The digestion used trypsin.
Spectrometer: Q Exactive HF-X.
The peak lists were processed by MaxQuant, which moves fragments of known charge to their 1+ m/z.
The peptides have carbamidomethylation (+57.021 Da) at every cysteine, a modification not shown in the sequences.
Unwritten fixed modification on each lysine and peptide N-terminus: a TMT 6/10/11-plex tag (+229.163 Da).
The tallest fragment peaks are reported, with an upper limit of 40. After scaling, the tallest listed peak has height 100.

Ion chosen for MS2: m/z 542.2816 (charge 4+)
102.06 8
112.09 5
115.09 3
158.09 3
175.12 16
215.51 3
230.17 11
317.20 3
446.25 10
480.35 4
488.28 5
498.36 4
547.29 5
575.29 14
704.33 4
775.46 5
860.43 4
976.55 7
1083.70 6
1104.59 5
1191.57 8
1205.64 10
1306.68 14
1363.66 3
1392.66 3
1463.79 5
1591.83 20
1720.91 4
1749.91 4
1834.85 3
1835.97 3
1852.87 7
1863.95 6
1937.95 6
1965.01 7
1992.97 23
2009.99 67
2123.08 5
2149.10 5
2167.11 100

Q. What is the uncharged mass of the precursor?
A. The expression (m/z − 1.00728) × 4 evaluates to 2165.097 Da.

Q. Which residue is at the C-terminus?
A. Arginine, R.

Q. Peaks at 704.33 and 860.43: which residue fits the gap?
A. A residue mass of 156.10, that of arginine (R), matches the observed gap of 156.10.

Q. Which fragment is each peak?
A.
102.06	imm(E)
112.09	imm(R-NH3)
158.09	y1-NH3
175.12	y1
230.17	tag ion
317.20	b1
446.25	b2
488.28	y6++
547.29	a3
575.29	b3
704.33	b4
775.46	y4
860.43	b5
1104.59	y7
1191.57	b8
1205.64	y8
1306.68	y9
1591.83	y11

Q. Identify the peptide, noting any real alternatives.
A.
1. SEEERTTEAEKNER [very high, 99%]

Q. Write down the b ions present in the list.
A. b1, b2, b3, b4, b5 and b8.

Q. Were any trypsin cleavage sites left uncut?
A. Uncut after R5 and K11; total 2.